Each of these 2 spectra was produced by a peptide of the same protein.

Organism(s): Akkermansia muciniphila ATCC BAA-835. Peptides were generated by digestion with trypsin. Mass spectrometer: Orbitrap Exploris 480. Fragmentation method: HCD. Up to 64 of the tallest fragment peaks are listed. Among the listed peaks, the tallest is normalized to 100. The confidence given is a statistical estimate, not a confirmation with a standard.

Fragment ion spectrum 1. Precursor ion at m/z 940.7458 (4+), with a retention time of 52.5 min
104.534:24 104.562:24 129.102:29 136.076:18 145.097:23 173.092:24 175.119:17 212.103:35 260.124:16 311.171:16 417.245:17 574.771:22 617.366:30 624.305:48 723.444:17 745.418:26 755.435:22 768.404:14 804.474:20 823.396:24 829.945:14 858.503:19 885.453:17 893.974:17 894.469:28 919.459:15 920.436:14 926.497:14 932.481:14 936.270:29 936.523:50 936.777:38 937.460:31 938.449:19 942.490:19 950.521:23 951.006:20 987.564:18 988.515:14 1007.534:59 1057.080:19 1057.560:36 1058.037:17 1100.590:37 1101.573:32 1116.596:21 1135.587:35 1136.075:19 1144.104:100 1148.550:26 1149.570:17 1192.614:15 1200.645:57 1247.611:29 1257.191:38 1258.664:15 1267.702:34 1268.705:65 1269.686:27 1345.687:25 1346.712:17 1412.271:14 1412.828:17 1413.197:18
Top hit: TASYGPFVNPNVLLSSVNLQNAKTQEELQSLLER
Probability correct: 0.99
Peak assignments:
| m/z | ion |
|---|---|
| 1144.10 | y20^2 |
| 1007.53 | y17^2 |
| 1200.65 | y21^2 |
| 1257.19 | y22^2 |
| 1100.59 | y19^2 |
| 1135.59 | y20-17^2 |
| 212.10 | int(NP) |
| 937.46 | b9 |
| 617.37 | y5 |
| 1247.61 | b12 |
| 894.47 | y15^2 isotope |
| 745.42 | y6 |
| 1148.55 | b11 |
| 1345.69 | y11 |
| 823.40 | b8 |
| 173.09 | b2 |
| 950.52 | y16^2 |
| 145.10 | a2 |
| 1116.60 | y9 |
| 1057.08 | y18^2 |
| 858.50 | y7 |
| 136.08 | imm. Y |
| 987.56 | y8 |
| 175.12 | y1 |
| 885.45 | y15-17^2 |
| 893.97 | y15^2 |
| 417.25 | y3 |
| 260.12 | b3 |
| 311.17 | int(VNP) |
| 1258.66 | b24^2 |
| 829.95 | y14^2 |
| 1412.27 | y25^2 |

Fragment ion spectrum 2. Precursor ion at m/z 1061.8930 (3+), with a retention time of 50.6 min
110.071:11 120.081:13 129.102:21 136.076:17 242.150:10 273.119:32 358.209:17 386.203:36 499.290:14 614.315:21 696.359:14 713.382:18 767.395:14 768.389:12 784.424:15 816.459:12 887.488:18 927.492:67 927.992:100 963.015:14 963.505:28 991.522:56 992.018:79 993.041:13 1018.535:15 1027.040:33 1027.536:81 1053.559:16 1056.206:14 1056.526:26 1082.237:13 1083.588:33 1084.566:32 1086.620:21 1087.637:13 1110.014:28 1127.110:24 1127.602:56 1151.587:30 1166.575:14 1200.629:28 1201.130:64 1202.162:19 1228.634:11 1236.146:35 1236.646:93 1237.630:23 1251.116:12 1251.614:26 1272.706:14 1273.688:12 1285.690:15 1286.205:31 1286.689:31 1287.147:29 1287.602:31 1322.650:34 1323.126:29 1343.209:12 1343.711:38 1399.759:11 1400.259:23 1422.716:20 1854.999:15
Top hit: SANLLDVAFSLAGAPALNADADAKAIEEARAK
Probability correct: 0.99
Peak assignments:
| m/z | ion |
|---|---|
| 927.99 | y18^2 isotope |
| 1236.65 | y25^2 isotope |
| 992.02 | y20^2 isotope |
| 927.49 | y18^2 |
| 1201.13 | y24^2 isotope |
| 991.52 | y20^2 |
| 1127.60 | y23^2 isotope |
| 386.20 | b4 |
| 1236.15 | y25^2 |
| 1027.04 | y21^2 |
| 1083.59 | y22^2 |
| 273.12 | b3 |
| 1200.63 | y24^2 |
| 1127.11 | y23^2 |
| 1400.26 | y28^2 isotope |
| 1086.62 | y10 |
| 129.10 | y1-18 |
| 614.32 | b6 |
| 713.38 | b7 |
| 887.49 | y8 |
| 358.21 | a4 |
| 784.42 | b8 |
| 1285.69 | y26^2 |
| 1018.54 | b10 |
| 1272.71 | y12 |
| 696.36 | b7-17 |
| 963.02 | y19^2 |
| 1056.21 | prec-17^3 |
| 499.29 | b5 |
| 767.40 | b8-17 |
| 120.08 | imm. F |
| 1343.21 | y27^2 |
| 816.46 | y7 |
| 1399.76 | y28^2 |
| 242.15 | int(LAG) |

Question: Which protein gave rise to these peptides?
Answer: Uncharacterized protein (Amuc_1599, B2ULN2).

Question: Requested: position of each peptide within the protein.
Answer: SANLLDVAFSLAGAPALNADADAKAIEEARAK (342-373), TASYGPFVNPNVLLSSVNLQNAKTQEELQSLLER (458-491).

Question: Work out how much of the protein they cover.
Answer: Covered: 66 of 591 residues = 11%.